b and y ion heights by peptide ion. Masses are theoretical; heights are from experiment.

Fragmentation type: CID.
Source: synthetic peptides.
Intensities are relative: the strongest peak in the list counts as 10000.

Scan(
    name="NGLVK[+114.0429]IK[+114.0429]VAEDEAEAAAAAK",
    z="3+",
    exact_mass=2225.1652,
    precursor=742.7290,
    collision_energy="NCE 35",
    ions=[(218.15, 164, "y2"), (285.16, 5084, "b3"), (289.19, 328, "y3"), (316.17, 328, "y7²⁺"), (351.69, 164, "y8²⁺"), (360.22, 1148, "y4"), (370.23, 328, "b6²⁺"), (384.22, 2132, "b4"), (416.21, 164, "y9²⁺"), (431.26, 1312, "y5"), (473.73, 164, "y10²⁺"), (491.30, 656, "b7²⁺"), (502.30, 2132, "y6"), (538.25, 328, "y11²⁺"), (540.83, 820, "b8²⁺"), (573.77, 492, "y12²⁺"), (576.35, 984, "b9²⁺"), (623.30, 1312, "y13²⁺"), (626.36, 2132, "b5"), (631.34, 3607, "y7"), (640.87, 1312, "b10²⁺"), (698.38, 1803, "b11²⁺"), (702.38, 6229, "y8"), (762.90, 656, "b12²⁺"), (798.42, 1148, "b13²⁺"), (800.91, 3279, "y15²⁺"), (831.42, 2624, "y9"), (862.94, 984, "b14²⁺"), (898.46, 1476, "b15²⁺"), (921.98, 10000, "y16²⁺"), (933.98, 1148, "b16²⁺"), (946.45, 4263, "y10"), (969.50, 984, "b17²⁺"), (971.52, 7542, "y17²⁺"), (981.58, 1312, "b7"), (1005.02, 656, "b18²⁺"), (1028.06, 1968, "y18²⁺"), (1040.54, 1639, "b19²⁺"), (1056.57, 492, "y19²⁺"), (1075.49, 3443, "y11"), (1080.65, 820, "b8"), (1146.53, 3771, "y12"), (1151.69, 328, "b9"), (1245.60, 1639, "y13"), (1487.73, 164, "y14")]
)

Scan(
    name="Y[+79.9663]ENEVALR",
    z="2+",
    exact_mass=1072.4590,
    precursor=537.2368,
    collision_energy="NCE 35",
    ions=[(175.12, 1500, "y1"), (288.20, 2600, "y2"), (359.24, 10000, "y3"), (373.08, 3899, "b2"), (458.31, 3899, "y4"), (487.12, 500, "b3"), (587.35, 1400, "y5"), (616.17, 3101, "b4"), (701.39, 4800, "y6"), (715.23, 5801, "b5"), (786.27, 1899, "b6"), (830.44, 100, "y7"), (899.35, 2700, "b7")]
)

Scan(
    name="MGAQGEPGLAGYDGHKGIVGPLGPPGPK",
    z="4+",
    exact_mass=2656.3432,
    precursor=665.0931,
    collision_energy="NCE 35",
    ions=[(260.11, 700, "b3"), (381.73, 1300, "y8²⁺"), (388.16, 800, "b4"), (398.24, 200, "y4"), (410.24, 600, "y9²⁺"), (445.19, 100, "b5"), (459.77, 300, "y10²⁺"), (470.95, 200, "y15³⁺"), (495.29, 1000, "y5"), (509.29, 200, "y16³⁺"), (542.92, 100, "b17³⁺"), (552.31, 1600, "y6"), (563.64, 600, "y17³⁺"), (574.23, 900, "b6"), (580.61, 200, "b18³⁺"), (582.65, 1000, "y18³⁺"), (606.33, 1500, "y19³⁺"), (608.87, 500, "y13²⁺"), (613.63, 1200, "b19³⁺"), (632.64, 600, "b20³⁺"), (644.02, 600, "y20³⁺"), (677.40, 400, "y14²⁺"), (695.38, 6802, "y22³⁺"), (702.69, 500, "b22³⁺"), (705.91, 1100, "y15²⁺"), (721.69, 800, "b23³⁺"), (728.30, 900, "b8"), (738.40, 700, "y23³⁺"), (754.04, 300, "b24³⁺"), (757.40, 10000, "y24³⁺"), (762.45, 1600, "y8"), (763.43, 2400, "y16²⁺"), (786.40, 200, "b25³⁺"), (800.09, 3999, "y25³⁺"), (805.40, 300, "b26³⁺"), (813.87, 300, "b17²⁺"), (819.47, 1801, "y9"), (823.77, 2700, "y26³⁺"), (837.75, 300, "b27³⁺"), (841.39, 1100, "b9"), (842.77, 5400, "y27³⁺"), (844.96, 1200, "y17²⁺"), (870.41, 800, "b18²⁺"), (873.47, 3701, "y18²⁺"), (908.99, 2200, "y19²⁺"), (912.42, 600, "b10"), (918.54, 600, "y10"), (919.95, 800, "b19²⁺"), (948.46, 1600, "b20²⁺"), (965.53, 200, "y20²⁺"), (969.45, 600, "b11"), (994.04, 200, "y21²⁺"), (1042.57, 1600, "y22²⁺"), (1088.65, 200, "y12"), (1135.60, 300, "y24²⁺")]
)

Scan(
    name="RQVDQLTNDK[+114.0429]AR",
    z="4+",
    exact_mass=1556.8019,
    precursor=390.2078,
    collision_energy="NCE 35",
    ions=[(175.12, 400, "y1"), (192.62, 200, "b3²⁺"), (239.79, 200, "y5³⁺"), (244.65, 1000, "y3²⁺"), (246.16, 1100, "y2"), (250.13, 1801, "b4²⁺"), (273.48, 100, "y6³⁺"), (285.17, 1500, "b2"), (302.16, 300, "y4²⁺"), (311.17, 500, "y7³⁺"), (314.16, 1899, "b5²⁺"), (353.86, 1400, "y8³⁺"), (359.19, 1300, "y5²⁺"), (370.71, 3501, "b6²⁺"), (384.24, 1400, "b3"), (409.71, 10000, "y6²⁺"), (421.23, 400, "b7²⁺"), (425.22, 200, "y10³⁺"), (438.22, 500, "b10³⁺"), (461.90, 300, "b11³⁺"), (466.25, 7202, "y7²⁺"), (488.29, 300, "y3"), (499.26, 1400, "b4"), (530.28, 3301, "y8²⁺"), (535.76, 200, "b9²⁺"), (587.79, 800, "y9²⁺"), (627.32, 1000, "b5"), (701.36, 100, "y11²⁺")]
)

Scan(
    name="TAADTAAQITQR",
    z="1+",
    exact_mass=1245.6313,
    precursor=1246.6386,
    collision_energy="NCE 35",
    ions=[(602.28, 100, "b7"), (645.37, 100, "y5"), (716.40, 200, "y6"), (730.34, 200, "b8"), (787.44, 300, "y7"), (843.42, 300, "b9"), (888.49, 10000, "y8"), (1003.52, 400, "y9"), (1074.55, 200, "y10"), (1145.59, 100, "y11")]
)

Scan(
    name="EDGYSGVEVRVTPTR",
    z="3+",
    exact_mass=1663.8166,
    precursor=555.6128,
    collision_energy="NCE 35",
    ions=[(175.12, 300, "y1"), (237.64, 500, "y4²⁺"), (245.08, 100, "b2"), (302.10, 200, "b3"), (365.22, 700, "y6²⁺"), (373.22, 1100, "y3"), (414.76, 2100, "y7²⁺"), (465.16, 300, "b4"), (474.27, 800, "y4"), (479.28, 4900, "y8²⁺"), (528.81, 1700, "y9²⁺"), (546.75, 300, "b10²⁺"), (573.34, 1100, "y5"), (596.29, 200, "b11²⁺"), (600.84, 10000, "y11²⁺"), (609.22, 200, "b6"), (646.81, 1200, "b12²⁺"), (682.37, 1200, "y12²⁺"), (695.34, 100, "b13²⁺"), (710.88, 1100, "y13²⁺"), (745.86, 200, "b14²⁺"), (768.39, 200, "y14²⁺")]
)

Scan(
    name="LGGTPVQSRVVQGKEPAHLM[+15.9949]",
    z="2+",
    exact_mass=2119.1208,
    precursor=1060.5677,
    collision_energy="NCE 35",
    ions=[(416.20, 600, "y3"), (547.82, 100, "b11²⁺"), (584.29, 2300, "y5"), (704.41, 200, "b14²⁺"), (713.33, 600, "y6"), (734.39, 200, "y13²⁺"), (768.93, 100, "b15²⁺"), (798.42, 800, "y14²⁺"), (841.42, 100, "y7"), (896.49, 1700, "b9"), (898.45, 700, "y8"), (921.50, 5200, "b18²⁺"), (947.00, 500, "y17²⁺"), (975.51, 500, "y18²⁺"), (978.04, 10000, "b19²⁺"), (995.56, 500, "b10"), (1004.03, 300, "y19²⁺"), (1026.50, 300, "y9"), (1094.63, 1200, "b11"), (1125.57, 200, "y10"), (1222.69, 1300, "b12"), (1224.64, 400, "y11"), (1279.71, 300, "b13"), (1407.81, 2400, "b14"), (1536.85, 3601, "b15"), (1704.94, 500, "b17")]
)

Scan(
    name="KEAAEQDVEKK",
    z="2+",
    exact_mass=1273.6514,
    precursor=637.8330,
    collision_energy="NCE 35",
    ions=[(258.14, 900, "b2"), (275.21, 1000, "y2"), (329.18, 800, "b3"), (386.68, 300, "b7²⁺"), (400.22, 300, "b4"), (404.25, 200, "y3"), (438.23, 400, "y7²⁺"), (473.75, 400, "y8²⁺"), (500.73, 1100, "b9²⁺"), (509.26, 2500, "y9²⁺"), (529.26, 400, "b5"), (564.78, 2500, "b10²⁺"), (573.79, 10000, "y10²⁺"), (618.35, 600, "y5"), (657.32, 100, "b6"), (746.40, 2200, "y6"), (871.42, 500, "b8"), (875.45, 2600, "y7"), (946.48, 3101, "y8"), (1000.46, 800, "b9"), (1017.52, 1300, "y9"), (1128.55, 3101, "b10"), (1146.56, 1000, "y10")]
)

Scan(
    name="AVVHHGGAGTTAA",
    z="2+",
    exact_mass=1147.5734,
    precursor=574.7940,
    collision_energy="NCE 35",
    ions=[(363.19, 256, "y4"), (407.24, 513, "b4"), (420.21, 513, "y5"), (440.21, 128, "y10²⁺"), (444.23, 897, "b10²⁺"), (489.74, 2693, "y11²⁺"), (491.25, 513, "y6"), (494.75, 7310, "b11²⁺"), (530.27, 10000, "b12²⁺"), (544.30, 1666, "b5"), (548.27, 769, "y7"), (601.32, 385, "b6"), (658.34, 256, "b7"), (729.38, 1154, "b8"), (742.35, 641, "y9"), (786.40, 897, "b9"), (879.41, 897, "y10"), (887.45, 513, "b10"), (978.48, 1154, "y11"), (988.50, 256, "b11")]
)

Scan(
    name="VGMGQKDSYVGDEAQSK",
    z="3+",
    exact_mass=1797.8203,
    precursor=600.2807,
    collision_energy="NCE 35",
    ions=[(217.12, 300, "y4²⁺"), (234.14, 400, "y2"), (288.14, 200, "b3"), (301.16, 200, "b6²⁺"), (339.16, 200, "y6²⁺"), (345.16, 300, "b4"), (358.67, 200, "b7²⁺"), (362.20, 300, "y3"), (367.67, 400, "y7²⁺"), (402.19, 200, "b8²⁺"), (417.20, 1600, "y8²⁺"), (433.24, 1100, "y4"), (473.22, 1100, "b5"), (483.72, 1400, "b9²⁺"), (498.74, 1400, "y9²⁺"), (533.26, 5200, "b10²⁺"), (542.25, 1100, "y10²⁺"), (561.77, 1100, "b11²⁺"), (562.28, 1899, "y5"), (619.28, 800, "b12²⁺"), (663.81, 300, "y12²⁺"), (677.31, 2100, "y6"), (683.80, 700, "b13²⁺"), (716.34, 1200, "b7"), (719.32, 600, "b14²⁺"), (727.84, 400, "y13²⁺"), (734.33, 10000, "y7"), (756.35, 2200, "y14²⁺"), (783.35, 1100, "b15²⁺"), (803.37, 500, "b8"), (821.87, 1300, "y15²⁺"), (826.86, 400, "b16²⁺"), (833.40, 1899, "y8"), (850.38, 1899, "y16²⁺"), (966.43, 2800, "b9"), (996.46, 200, "y9"), (1065.50, 400, "b10")]
)

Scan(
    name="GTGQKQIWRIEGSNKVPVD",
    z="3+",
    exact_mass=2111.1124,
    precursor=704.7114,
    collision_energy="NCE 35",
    ions=[(330.17, 2100, "y3"), (429.23, 200, "y4"), (528.29, 200, "b9²⁺"), (557.33, 100, "y5"), (584.83, 300, "b10²⁺"), (600.31, 200, "b6"), (607.33, 300, "y11²⁺"), (649.35, 600, "b11²⁺"), (671.37, 200, "y6"), (677.86, 400, "b12²⁺"), (756.91, 400, "y13²⁺"), (778.40, 300, "b14²⁺"), (815.43, 200, "y8"), (820.94, 500, "y14²⁺"), (842.45, 2600, "b15²⁺"), (884.99, 500, "y15²⁺"), (891.98, 10000, "b16²⁺"), (940.51, 200, "b17²⁺"), (977.53, 100, "y17²⁺"), (990.04, 100, "b18²⁺")]
)

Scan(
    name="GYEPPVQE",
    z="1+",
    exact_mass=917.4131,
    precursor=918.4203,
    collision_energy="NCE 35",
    ions=[(472.24, 300, "y4"), (569.29, 10000, "y5"), (643.31, 1300, "b6"), (698.34, 400, "y6"), (771.37, 2900, "b7"), (861.40, 100, "y7")]
)